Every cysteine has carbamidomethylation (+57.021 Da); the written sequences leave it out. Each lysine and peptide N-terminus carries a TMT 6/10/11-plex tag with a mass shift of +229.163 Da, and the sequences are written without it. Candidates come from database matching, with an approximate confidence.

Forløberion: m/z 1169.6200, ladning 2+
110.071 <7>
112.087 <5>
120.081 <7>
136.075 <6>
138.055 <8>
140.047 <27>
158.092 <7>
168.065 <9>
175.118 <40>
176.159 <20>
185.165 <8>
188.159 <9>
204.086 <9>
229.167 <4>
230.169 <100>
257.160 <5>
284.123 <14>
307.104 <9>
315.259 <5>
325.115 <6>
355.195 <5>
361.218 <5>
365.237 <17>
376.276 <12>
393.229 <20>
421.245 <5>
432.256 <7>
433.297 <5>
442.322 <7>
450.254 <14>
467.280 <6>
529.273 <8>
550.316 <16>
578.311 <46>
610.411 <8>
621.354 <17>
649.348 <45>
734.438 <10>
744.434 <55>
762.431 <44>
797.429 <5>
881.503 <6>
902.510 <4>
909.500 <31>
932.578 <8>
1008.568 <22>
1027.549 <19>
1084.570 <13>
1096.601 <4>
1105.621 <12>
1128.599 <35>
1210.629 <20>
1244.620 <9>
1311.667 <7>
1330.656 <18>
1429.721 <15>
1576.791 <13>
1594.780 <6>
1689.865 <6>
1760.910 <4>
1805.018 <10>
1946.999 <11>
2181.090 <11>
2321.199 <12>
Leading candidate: YGQALFVSDTPADVVNASVR - near certain, 99%
PTMs: only the fixed ones; Calculated mass: 2337.2168 Da; Precursor mass error: +3.7 ppm; Bonds covered: 13 of 19; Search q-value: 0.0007; Source protein: SCP domain-containing protein (NEMVEDRAFT_v1g110661, A7SA39); Precursor neutral mass: 2337.225 Da; Stretches of unproven order: S8-D9, P11-D13, V14-N16, S18-V19
Annotation:
175.118	y1
361.218	y3
432.256	y4
744.434	y7
1027.549	y10
1128.599	y11
1330.656	y13
1429.721	y14
1576.791	y15
1689.865	y16
1760.910	y17
393.229	b1
450.254	b2
578.311	b3
649.348	b4
762.431	b5
909.500	b6
1008.568	b7
1210.629	b9
1311.667	b10
1594.780	b13
158.092	y1-NH3
257.160	y2-NH3
529.273	y5-NH3
365.237	a1
550.316	a3
621.354	a4
734.438	a5
881.503	a6
284.123	internal-PAD
112.087	Imm-R-NH3
120.081	Imm-F
136.075	Imm-Y
230.169	tag ion

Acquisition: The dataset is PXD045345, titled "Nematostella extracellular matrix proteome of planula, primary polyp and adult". Sample from Nematostella vectensis. Experimental condition: material: decellularized mesoglea (extracellular matrix). The proteins were cleaved with trypsin. Instrument | Q Exactive.